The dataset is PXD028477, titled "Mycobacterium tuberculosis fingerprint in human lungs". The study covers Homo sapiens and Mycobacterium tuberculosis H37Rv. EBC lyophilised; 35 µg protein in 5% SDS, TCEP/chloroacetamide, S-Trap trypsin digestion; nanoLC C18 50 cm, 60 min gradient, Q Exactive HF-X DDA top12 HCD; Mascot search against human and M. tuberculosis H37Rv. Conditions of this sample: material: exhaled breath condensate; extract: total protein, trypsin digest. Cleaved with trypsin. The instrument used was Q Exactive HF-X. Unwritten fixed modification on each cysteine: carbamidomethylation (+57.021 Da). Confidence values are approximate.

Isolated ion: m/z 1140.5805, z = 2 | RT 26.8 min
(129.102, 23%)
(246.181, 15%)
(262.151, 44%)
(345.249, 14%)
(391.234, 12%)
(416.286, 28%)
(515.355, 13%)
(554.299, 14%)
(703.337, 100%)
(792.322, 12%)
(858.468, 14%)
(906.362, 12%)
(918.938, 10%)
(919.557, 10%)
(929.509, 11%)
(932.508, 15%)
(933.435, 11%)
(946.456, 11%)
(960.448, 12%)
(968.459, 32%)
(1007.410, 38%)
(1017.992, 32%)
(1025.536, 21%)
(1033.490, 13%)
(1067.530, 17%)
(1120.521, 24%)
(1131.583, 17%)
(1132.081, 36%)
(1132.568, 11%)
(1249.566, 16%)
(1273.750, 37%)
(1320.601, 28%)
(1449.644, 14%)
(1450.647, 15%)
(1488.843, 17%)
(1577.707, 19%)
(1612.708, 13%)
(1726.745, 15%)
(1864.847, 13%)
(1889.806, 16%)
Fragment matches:
y2+ +VK	246.181
y3+ +V	345.249
y4+ +A	416.286
y5+ +V	515.355
y9+	919.557
y12+ +PEK	1273.750
y14+ +NT	1488.843
y17++ +SCK	932.508
y19++ +GE	1025.536
b7+	792.322
b8+ +N	906.362
b9+ +T	1007.410
b18++	968.459
b19++ +V	1017.992
b20++ +V	1067.530
y1-H2O+	129.102
prec-H2O++	1131.583
prec-H2O++ iso1	1132.081
Best hit: TEGESCKNTPEKGYLAVAVVK
Est. probability: 99%
PTMs: only the fixed ones
Formula: C98H162N26O34S
Mass error: -0.1 ppm
Bonds covered: 11 of 20
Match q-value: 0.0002
Protein: Serotransferrin (TF, Q29443)
Location: 436-456